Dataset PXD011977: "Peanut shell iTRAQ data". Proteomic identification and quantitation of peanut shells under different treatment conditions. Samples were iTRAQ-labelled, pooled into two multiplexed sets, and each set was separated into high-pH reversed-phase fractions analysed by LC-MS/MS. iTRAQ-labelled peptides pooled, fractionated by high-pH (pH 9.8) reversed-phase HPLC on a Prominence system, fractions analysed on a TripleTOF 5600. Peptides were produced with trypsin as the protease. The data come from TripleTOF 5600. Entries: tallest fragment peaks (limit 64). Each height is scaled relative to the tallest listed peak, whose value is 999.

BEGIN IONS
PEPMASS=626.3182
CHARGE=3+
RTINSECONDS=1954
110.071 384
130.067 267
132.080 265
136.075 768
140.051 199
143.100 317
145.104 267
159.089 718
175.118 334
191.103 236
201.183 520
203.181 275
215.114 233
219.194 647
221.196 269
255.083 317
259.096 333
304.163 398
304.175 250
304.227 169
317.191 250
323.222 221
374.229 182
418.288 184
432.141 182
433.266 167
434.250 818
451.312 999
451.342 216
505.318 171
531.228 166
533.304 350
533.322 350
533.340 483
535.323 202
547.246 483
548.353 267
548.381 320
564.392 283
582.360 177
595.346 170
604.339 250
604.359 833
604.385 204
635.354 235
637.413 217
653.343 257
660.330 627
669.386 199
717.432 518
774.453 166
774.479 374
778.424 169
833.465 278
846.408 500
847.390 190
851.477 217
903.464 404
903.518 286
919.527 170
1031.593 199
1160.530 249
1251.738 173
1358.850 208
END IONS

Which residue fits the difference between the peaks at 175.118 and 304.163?
The spacing of 129.045 matches glutamate (E), whose residue mass is 129.043.

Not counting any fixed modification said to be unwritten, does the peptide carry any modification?
Yes, the following: an iTRAQ 8-plex tag on the N-terminus.

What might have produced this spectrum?
* [iTRAQ8plex]-EVALGEQWIQDER (almost certain, 99%)

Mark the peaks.
y1: 175.118
y2: 304.163
y4: 547.246
y5: 660.330
y6: 846.408
y9: 1160.530
b1: 434.250
b2: 533.322
b3: 604.359
b4: 717.432
b6: 903.518
immonium W: 159.089

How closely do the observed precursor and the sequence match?
Calculated m/z 626.3284 implies an error of -16.3 ppm.

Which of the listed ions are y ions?
y1, y2, y4, y5, y6 and y9.